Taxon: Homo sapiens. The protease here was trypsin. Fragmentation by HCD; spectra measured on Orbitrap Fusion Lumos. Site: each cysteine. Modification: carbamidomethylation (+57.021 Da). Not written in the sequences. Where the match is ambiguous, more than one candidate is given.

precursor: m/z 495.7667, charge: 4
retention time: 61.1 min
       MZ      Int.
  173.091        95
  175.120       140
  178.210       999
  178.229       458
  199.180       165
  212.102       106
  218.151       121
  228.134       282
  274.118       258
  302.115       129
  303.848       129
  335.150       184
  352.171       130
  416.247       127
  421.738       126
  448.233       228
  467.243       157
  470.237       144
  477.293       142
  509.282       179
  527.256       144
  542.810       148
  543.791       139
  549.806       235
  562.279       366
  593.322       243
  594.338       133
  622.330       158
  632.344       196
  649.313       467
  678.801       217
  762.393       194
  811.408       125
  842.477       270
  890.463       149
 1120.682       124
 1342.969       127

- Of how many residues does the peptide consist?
  15 amino acid residues.

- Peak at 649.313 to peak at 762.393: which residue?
  The residue mass of leucine or isoleucine (L/I) is 113.084, which matches the gap of 113.080.

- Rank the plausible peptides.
  - VQLQEHLK(gg)QLSNLCR (prob. 99%)

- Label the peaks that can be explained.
    175.120 y1+
  228.134 b2+
  335.150 y2+
  448.233 y3+
  562.279 y4+
  622.330 internal EHLK(gg)
  649.313 y5+
  762.393 y6+
  811.408 y12-H2O++
  890.463 y7+

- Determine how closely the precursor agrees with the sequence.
  We calculate m/z 495.7665, so the error is +0.3 ppm.